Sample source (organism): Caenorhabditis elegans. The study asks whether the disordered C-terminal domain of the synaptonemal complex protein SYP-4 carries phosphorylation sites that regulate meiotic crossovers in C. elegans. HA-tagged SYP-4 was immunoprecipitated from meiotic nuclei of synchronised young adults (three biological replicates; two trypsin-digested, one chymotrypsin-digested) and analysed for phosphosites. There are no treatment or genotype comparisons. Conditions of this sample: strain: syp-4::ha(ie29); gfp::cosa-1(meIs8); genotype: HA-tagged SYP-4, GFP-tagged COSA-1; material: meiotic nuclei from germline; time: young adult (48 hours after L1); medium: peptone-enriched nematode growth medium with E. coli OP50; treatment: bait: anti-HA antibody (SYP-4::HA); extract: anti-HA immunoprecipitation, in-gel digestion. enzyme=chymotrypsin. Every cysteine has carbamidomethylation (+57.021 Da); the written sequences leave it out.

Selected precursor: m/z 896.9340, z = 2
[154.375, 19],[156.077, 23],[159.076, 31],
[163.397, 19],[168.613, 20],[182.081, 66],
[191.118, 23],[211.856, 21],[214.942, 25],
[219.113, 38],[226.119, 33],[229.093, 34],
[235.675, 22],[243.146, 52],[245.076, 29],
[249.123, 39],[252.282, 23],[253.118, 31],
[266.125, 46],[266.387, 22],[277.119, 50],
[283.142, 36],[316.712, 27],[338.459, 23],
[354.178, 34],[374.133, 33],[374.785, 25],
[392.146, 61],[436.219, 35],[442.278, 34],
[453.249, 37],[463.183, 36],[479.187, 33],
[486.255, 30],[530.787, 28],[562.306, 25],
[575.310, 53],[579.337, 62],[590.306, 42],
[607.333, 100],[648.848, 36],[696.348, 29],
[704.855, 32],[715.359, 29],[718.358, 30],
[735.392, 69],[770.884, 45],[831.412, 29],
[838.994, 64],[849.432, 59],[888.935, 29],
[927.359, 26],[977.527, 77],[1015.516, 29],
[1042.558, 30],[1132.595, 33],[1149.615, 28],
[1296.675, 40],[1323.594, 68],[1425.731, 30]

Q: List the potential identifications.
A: KNNLHQNKTAFEDAY [0.98]

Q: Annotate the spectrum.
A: b5 = 607.333, b8 = 977.527, b6 = 735.392, y11 = 1323.594, y1 = 182.081, a5 = 579.337, int(FED) = 392.146, b7 = 849.432, b10++ = 575.310, b2 = 243.146, int(FE) = 277.119, int(HQ) = 266.125, b13++ = 770.884, b5-NH3 = 590.306, b11 = 1296.675, int(FE-CO) = 249.123, int(AF) = 219.113, b4-NH3 = 453.249, b11++ = 648.848, int(AFED) = 463.183, int(NN) = 229.093, b2-NH3 = 226.119, b10-NH3 = 1132.595, int(FED-H2O) = 374.133, b12-NH3++ = 704.855, y2 = 253.118, b12 = 1425.731, b6-NH3 = 718.358, int(ED) = 245.076, b9-H2O++ = 530.787, b10 = 1149.615, int(AF-CO) = 191.118

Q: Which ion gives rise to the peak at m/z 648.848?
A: The ion at m/z 648.848 is b11++, corresponding to the first 11 residues (KNNLHQNKTAF), charge 2+.

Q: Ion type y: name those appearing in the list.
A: y1, y2 and y11.

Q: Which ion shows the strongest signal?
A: The ion observed at m/z 607.333 is b5. It represents the first 5 residues (KNNLH), charge 1+.

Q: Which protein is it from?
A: Lamin-1 (lmn-1, Q21443), residues 267 to 281.